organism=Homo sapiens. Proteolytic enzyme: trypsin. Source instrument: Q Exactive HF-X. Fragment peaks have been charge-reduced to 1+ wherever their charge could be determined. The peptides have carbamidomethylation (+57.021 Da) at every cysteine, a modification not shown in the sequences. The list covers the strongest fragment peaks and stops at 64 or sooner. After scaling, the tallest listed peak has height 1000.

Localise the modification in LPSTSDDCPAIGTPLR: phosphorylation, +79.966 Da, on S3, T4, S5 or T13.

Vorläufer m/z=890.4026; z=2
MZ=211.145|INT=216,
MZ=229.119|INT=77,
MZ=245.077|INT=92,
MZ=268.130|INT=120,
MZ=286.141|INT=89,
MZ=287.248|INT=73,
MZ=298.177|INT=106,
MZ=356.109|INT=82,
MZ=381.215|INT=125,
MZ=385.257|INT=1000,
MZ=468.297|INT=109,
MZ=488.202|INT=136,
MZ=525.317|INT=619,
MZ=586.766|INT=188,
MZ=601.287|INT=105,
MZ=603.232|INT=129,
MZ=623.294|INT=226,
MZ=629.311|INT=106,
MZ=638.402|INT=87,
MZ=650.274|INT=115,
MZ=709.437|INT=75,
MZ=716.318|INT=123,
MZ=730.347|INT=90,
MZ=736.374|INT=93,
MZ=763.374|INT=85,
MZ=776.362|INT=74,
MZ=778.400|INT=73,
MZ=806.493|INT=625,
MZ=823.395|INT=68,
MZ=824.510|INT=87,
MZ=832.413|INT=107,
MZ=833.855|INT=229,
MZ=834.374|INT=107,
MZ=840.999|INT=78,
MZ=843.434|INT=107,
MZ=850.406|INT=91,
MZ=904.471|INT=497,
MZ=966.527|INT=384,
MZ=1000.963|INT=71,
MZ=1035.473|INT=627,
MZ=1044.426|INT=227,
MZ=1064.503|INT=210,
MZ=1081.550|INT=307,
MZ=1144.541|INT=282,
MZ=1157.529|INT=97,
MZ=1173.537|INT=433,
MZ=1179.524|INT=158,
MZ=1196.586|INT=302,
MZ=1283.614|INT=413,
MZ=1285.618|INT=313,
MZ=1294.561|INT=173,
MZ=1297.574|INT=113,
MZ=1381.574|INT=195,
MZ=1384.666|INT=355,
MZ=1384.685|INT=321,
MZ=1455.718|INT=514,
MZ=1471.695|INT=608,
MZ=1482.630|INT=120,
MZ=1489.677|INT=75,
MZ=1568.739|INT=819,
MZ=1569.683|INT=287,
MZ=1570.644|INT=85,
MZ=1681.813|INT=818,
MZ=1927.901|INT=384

Looking at y5 at 623.294, y8 at 904.471 and b10 at 1044.426, the match is with T13, not with S5. The observation of y5 at 623.294, y8 at 904.471 and b10 at 1044.426 is consistent with T13 and inconsistent with T4. The assignment to T13 agrees with y5 at 623.294, y8 at 904.471 and b10 at 1044.426, while the assignment to S3 does not. Localized to T13: LPSTSDDCPAIGT(ph)PLR.

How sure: 0.99
Assignments:
- 211.145: b2
- 268.130: internal PST-H2O
- 286.141: internal PST
- 298.177: b3
- 381.215: b4-H2O
- 385.257: y3
- 468.297: y4-H3PO4
- 488.202: internal PSTSD
- 525.317: y5-H3PO4
- 601.287: b6
- 603.232: internal PSTSDD
- 623.294: y5
- 638.402: y6-H3PO4
- 709.437: y7-H3PO4
- 716.318: b7
- 736.374: y6
- 806.493: y8-H3PO4
- 833.855: y15 2+
- 904.471: y8
- 966.527: y9-H3PO4
- 1044.426: b10
- 1064.503: y9
- 1081.550: y10-H3PO4
- 1157.529: b11
- 1179.524: y10
- 1196.586: y11-H3PO4
- 1283.614: y12-H3PO4
- 1294.561: y11
- 1297.574: b13-H3PO4
- 1381.574: y12
- 1384.666: y13-H3PO4
- 1471.695: y14-H3PO4
- 1482.630: y13
- 1568.739: y15-H3PO4
- 1569.683: y14